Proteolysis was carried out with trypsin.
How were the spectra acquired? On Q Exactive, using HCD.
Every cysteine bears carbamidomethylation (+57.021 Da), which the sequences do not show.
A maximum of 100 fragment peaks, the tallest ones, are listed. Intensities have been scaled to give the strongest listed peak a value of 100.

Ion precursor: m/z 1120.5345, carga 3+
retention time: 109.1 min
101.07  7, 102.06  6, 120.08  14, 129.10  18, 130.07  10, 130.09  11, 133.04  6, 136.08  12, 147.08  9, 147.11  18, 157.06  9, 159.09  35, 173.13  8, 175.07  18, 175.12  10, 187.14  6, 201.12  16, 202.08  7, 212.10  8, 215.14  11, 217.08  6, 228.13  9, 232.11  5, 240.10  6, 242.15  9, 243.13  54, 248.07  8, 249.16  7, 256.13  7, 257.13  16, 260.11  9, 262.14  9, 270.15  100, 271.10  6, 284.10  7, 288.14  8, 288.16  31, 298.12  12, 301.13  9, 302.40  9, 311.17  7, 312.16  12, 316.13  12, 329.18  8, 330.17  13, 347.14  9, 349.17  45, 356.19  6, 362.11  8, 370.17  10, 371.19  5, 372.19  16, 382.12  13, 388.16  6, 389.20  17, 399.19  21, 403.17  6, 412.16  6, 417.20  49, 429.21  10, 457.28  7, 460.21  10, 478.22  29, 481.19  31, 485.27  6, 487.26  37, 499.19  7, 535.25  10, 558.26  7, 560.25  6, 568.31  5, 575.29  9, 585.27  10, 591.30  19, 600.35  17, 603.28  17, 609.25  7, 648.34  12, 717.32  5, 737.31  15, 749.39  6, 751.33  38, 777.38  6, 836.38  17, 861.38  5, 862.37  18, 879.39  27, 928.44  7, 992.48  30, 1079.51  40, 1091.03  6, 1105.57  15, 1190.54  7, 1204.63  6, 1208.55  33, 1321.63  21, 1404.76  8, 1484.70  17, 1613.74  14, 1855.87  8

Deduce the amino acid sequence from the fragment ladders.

The precursor m/z of 1120.5345 at charge 3+ translates to a neutral mass of 3358.582 Da.

Take water plus a proton (19.018) as the start and read the y series from the C-terminus:
y1 147.11: +128.09 = K
y2 262.14: +115.03 = D
y3 349.17: +87.03 = S
y4 478.22: +129.05 = E
y5 591.30: +113.08 = L/I
y6 751.33: +160.03 = C(+57.02)
y7 879.39: +128.06 = Q
y8 992.48: +113.09 = L/I
y9 1079.51: +87.03 = S
y10 1208.55: +129.04 = E
y11 1321.63: +113.08 = L/I
y12 1484.70: +163.07 = Y
y13 1613.74: +129.04 = E
y? 1855.87: +242.13 = a gap that fits E + L/I, or K + N (order open)
From the end of the y ladder to the whole peptide (MH+): 1503.72 = an unassigned stretch

From the N-terminus, the b series, with one proton (1.007) as its origin:
b2 175.07: +174.06 = maybe S + S
b3 288.16: +113.09 = L/I
b4 417.20: +129.04 = E
b5 603.28: +186.08 = W
b6 717.32: +114.04 = N

From b 717.32, y 1855.87 and the neutral mass: 787.41 = an unassigned stretch

Combined: [174.06 Da]LEWN[787.41 Da][242.13 Da]EYLESLQCLESDK. These steps give only the mass of each gap. L = Leu or Ile.

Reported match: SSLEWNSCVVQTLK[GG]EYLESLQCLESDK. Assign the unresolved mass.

Gap 174.06 -> SS (174.064)
Gap 787.41 -> SC[Carbamidomethyl]VVQTL (787.390)
Gap 242.13 -> K[GG] (242.138)
Whole peptide: calculated 3358.570 Da, measured 3358.582.

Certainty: confident, 99%
Assignments: 270.15 -> b3-H2O, 243.13 -> LE internal, 417.20 -> b4, 349.17 -> y3, 1079.51 -> y9, 751.33 -> y6, 159.09 -> Imm-W, 1208.55 -> y10, 288.16 -> b3, 992.48 -> y8, 478.22 -> y4, 879.39 -> y7, 1321.63 -> y11, 399.19 -> b4-H2O, 591.30 -> y5, 175.07 -> b2, 147.11 -> y1, 862.37 -> y7-NH3, 129.10 -> y1-H2O, 603.28 -> b5, 1484.70 -> y12, 389.20 -> a4, 201.12 -> SL internal, 372.19 -> K[GG]E internal, 1613.74 -> y13, 330.17 -> SLE internal, 316.13 -> EW internal, 312.16 -> SLE-H2O internal, 298.12 -> EW-H2O internal, 136.08 -> Imm-Y, 648.34 -> LK[GG]EY internal, 130.09 -> y1-NH3, 215.14 -> TL internal, 460.21 -> y4-H2O, 585.27 -> b5-H2O, 429.21 -> LEW internal, 535.25 -> K[GG]EY internal, 242.15 -> LQ internal, 262.14 -> y2, 228.13 -> VQ internal, 301.13 -> WN internal, 157.06 -> b2-H2O, 147.08 -> a2, 347.14 -> SCV internal, 260.11 -> CV internal, 575.29 -> a5, 173.13 -> SL-CO internal, 248.07 -> SC internal, 288.14 -> EW-CO internal, 1855.87 -> y14, 329.18 -> VQT internal, 362.11 -> NSC internal, 928.44 -> y14++, 311.17 -> VQT-H2O internal, 101.07 -> Imm-Q, 457.28 -> TLK[GG] internal, 202.08 -> NS internal, 1190.54 -> y10-H2O, 133.04 -> Imm-C(cam), 388.16 -> WNS internal, 217.08 -> ES internal, 485.27 -> LK[GG]E internal, 102.06 -> Imm-E, 403.17 -> CLE internal, 1091.03 -> y17-NH3++, 187.14 -> TL-CO internal, 717.32 -> b6, 232.11 -> CV-CO internal, 861.38 -> y7-H2O